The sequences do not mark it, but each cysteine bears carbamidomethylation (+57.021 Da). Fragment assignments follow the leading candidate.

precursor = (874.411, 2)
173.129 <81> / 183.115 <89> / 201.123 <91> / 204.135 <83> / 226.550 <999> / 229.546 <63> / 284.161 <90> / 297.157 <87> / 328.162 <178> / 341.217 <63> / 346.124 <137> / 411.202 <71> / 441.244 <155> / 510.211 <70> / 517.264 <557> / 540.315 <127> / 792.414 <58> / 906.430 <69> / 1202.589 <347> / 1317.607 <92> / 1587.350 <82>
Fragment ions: a2 at 173.13, b2-H2O at 183.12, b2 at 201.12, y2 at 204.14, b3-H2O at 284.16, internal PAQ at 297.16, internal TED at 346.12, internal PAQN at 411.20, y5 at 517.26, y8 at 906.43, y11 at 1202.59, y12 at 1317.61
Putative peptide: VTTEDPAQNFQPDTGK
Certainty: 0.90
Runners-up: none found
Mods: none | Chemical formula: C74H114N20O29 | Matched intensity: 50% | Observed mass: 1746.807 Da

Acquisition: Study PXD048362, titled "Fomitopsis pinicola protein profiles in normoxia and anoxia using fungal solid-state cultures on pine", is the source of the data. The specimen is from Fomitopsis pinicola. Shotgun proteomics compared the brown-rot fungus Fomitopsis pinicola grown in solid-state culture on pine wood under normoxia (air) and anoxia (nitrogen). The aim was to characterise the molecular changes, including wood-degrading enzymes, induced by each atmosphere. Protease for the digest: trypsin. Tandem mass spectra were obtained on Orbitrap Exploris 480.